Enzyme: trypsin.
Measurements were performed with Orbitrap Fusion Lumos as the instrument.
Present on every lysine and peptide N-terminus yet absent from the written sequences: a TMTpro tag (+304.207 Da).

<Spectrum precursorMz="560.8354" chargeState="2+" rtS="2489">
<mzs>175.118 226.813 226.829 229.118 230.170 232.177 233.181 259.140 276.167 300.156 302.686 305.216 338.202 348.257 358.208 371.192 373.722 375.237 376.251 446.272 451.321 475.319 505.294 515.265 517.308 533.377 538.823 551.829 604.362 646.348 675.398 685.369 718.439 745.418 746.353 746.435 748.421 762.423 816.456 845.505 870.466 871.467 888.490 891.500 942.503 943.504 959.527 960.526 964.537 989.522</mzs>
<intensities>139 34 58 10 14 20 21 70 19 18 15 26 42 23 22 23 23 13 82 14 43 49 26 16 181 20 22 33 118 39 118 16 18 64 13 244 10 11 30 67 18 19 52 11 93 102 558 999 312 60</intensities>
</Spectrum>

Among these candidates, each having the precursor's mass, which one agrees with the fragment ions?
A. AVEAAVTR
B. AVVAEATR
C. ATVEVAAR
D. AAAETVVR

Option A: AVEAAVTR.

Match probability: 99%
Assignments:
* 175.118 = y1
* 259.140 = y2-17
* 276.167 = y2
* 300.156 = internal-VEA
* 305.216 = tag ion
* 348.257 = a1
* 358.208 = y3-17
* 371.192 = internal-VEAA
* 375.237 = y3
* 376.251 = b1
* 446.272 = y4
* 475.319 = b2
* 517.308 = y5
* 551.829 = p-18^2
* 604.362 = b3
* 646.348 = y6
* 675.398 = b4
* 718.439 = a5
* 745.418 = y7
* 746.435 = b5
* 845.505 = b6